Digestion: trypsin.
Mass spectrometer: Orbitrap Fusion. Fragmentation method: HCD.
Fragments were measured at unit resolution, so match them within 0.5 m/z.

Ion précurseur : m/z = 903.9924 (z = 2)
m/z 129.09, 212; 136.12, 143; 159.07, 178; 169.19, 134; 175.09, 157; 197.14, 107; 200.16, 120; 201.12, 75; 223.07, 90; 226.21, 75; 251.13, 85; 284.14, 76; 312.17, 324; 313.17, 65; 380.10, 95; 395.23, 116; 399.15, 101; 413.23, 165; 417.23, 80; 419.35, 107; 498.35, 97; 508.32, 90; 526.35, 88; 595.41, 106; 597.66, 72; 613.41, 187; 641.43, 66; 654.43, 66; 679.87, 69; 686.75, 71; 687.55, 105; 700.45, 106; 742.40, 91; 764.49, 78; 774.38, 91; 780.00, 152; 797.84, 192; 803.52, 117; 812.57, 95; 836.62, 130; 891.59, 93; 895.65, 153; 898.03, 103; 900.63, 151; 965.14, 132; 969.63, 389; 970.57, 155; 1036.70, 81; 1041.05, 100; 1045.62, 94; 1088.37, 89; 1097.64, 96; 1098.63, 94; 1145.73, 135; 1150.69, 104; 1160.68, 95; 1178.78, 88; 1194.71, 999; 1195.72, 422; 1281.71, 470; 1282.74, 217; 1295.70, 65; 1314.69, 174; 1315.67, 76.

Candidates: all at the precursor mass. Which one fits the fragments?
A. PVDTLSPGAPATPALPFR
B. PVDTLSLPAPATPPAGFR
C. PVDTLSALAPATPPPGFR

Option A: PVDTLSPGAPATPALPFR. How many b and y ions does each candidate match? 15 for A, 10 for B and 13 for C.

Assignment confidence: 99%
Matched peaks: 175.09 -> y1 +R | 419.35 -> y3 +PF | 700.45 -> y6 +PAL | 969.63 -> y9 +PAT | 1097.64 -> y11 +GA | 1194.71 -> y12 +P | 1281.71 -> y13 +S | 641.43 -> y13^2+ | 197.14 -> b2 +PV | 312.17 -> b3 +D | 413.23 -> b4 +T | 526.35 -> b5 +L | 613.41 -> b6 +S | 395.23 -> b4-H2O | 508.32 -> b5-H2O | 595.41 -> b6-H2O | 169.19 -> a2 | 284.14 -> a3 | 498.35 -> a5 | 970.57 -> y9 isotope | 1195.72 -> y12 isotope | 1282.74 -> y13 isotope